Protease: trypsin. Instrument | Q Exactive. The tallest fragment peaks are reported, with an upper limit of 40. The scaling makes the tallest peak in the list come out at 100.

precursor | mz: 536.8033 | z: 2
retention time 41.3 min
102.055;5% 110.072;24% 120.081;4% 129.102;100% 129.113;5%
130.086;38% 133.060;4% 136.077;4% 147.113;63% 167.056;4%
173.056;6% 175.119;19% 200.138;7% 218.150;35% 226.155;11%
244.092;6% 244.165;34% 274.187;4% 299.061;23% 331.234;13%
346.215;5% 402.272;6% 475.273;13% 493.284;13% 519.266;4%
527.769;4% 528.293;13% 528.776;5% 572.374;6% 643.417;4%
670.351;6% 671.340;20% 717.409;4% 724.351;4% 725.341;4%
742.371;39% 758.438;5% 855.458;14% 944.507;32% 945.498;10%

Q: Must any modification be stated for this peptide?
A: No, none.

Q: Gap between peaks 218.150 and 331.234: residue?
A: The residue matching the gap of 113.084 is leucine or isoleucine (L/I), residue mass 113.084.

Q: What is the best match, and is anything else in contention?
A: KGEDAGLALAK
Conf.: 99%
Other possibilities: none found

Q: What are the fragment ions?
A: 147.113 = y1 | 218.150 = y2 | 331.234 = y3 | 402.272 = y4 | 572.374 = y6 | 643.417 = y7 | 758.438 = y8 | 944.507 = y10 | 671.340 = b7 | 742.371 = b8 | 855.458 = b9 | 129.102 = y1-H2O | 130.086 = y1-NH3 | 200.138 = y2-H2O | 724.351 = b8-H2O | 725.341 = b8-NH3 | 528.293 = prec-NH3++ | 244.092 = internal-DAG | 102.055 = immonium E

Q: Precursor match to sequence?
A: The theoretical m/z is 536.8035, which gives an error of -0.4 ppm.